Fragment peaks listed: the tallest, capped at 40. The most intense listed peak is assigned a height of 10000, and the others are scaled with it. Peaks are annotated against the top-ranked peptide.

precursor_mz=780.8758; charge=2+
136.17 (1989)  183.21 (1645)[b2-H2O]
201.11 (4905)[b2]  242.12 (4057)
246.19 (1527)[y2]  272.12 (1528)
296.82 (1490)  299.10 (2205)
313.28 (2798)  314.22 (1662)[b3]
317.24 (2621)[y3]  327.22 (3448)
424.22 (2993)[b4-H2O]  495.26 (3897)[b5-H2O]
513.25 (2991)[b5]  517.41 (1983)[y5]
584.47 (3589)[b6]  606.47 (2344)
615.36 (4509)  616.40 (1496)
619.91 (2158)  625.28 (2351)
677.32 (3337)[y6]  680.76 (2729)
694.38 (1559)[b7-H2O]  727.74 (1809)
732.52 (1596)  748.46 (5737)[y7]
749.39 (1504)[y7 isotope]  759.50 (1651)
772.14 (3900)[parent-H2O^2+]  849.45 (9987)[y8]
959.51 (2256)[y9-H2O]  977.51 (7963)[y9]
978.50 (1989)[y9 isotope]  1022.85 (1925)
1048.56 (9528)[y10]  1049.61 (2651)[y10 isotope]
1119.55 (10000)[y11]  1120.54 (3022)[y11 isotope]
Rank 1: EALQAAQTAC(cam)AEAAR
Assignment confidence: near certain, 99%
PTMs: carbamidomethylation on C10
Formula: C62H105N21O24S
Mass error: +0.5 ppm
Bond coverage: 11 of 14
Measured neutral mass: 1559.737 Da

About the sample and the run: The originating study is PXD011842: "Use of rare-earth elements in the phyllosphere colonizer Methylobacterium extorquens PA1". The sample derives from Methylorubrum extorquens PA1. Conditions of this sample: strain: PA1; material: bacterial cells. The protease used was trypsin. Acquired on Orbitrap Fusion with HCD. The fragment scans are low resolution (about ±0.5 m/z).